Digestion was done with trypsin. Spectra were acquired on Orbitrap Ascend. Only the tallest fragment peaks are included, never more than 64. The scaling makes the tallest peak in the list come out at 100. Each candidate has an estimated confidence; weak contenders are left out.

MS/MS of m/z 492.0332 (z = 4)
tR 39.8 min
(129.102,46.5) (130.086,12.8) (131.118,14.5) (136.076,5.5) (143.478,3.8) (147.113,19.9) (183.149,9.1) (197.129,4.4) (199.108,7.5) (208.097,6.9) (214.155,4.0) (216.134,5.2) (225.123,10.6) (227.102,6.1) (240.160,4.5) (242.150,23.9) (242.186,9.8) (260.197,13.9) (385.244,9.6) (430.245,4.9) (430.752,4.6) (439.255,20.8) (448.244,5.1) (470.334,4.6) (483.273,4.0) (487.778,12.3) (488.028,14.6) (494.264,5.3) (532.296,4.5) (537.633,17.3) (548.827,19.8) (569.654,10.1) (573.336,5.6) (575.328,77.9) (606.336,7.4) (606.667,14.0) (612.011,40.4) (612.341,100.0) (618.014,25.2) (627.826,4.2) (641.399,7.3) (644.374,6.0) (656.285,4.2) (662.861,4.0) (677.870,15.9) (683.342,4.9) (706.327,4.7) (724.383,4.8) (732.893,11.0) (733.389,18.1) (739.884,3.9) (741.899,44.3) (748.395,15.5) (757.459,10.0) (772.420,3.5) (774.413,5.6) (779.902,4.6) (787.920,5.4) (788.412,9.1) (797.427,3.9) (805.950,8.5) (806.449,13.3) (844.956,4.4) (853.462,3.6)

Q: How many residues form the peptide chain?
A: The peptide is 17 residues long.

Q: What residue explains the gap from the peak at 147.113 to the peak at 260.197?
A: The step is 113.084; leucine or isoleucine (L/I) has residue mass 113.084 and matches it.

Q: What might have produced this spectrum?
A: LQLKQEEIRADNGPIIK (confident, 99%)

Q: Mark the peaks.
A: 129.10 -> y1-H2O; 130.09 -> y1-NH3; 147.11 -> y1; 214.16 -> a2; 225.12 -> b2-NH3; 242.15 -> b2; 242.19 -> y2-H2O; 260.20 -> y2; 470.33 -> y4; 483.27 -> b8-NH3^2+; 487.78 -> precursor-NH3^4+; 488.03 -> precursor-NH3^4+ iso1; 537.63 -> y14^3+; 548.83 -> y10^2+; 575.33 -> y15^3+; 618.01 -> y16^3+; 641.40 -> y6; 662.86 -> b11^2+; 677.87 -> y12^2+; 732.89 -> y13-H2O^2+; 733.39 -> y13-NH3^2+; 739.88 -> b13-NH3^2+; 741.90 -> y13^2+; 748.40 -> b13^2+; 787.92 -> b14-H2O^2+; 788.41 -> b14-NH3^2+; 797.43 -> y14-NH3^2+; 805.95 -> y14^2+; 806.45 -> y14^2+ iso1; 844.96 -> b15-NH3^2+; 853.46 -> b15^2+

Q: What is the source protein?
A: Chromosome condensation protein dpy-27 (dpy-27, P48996), residues 807 to 823.

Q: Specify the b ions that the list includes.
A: b2, b11, b13 and b15.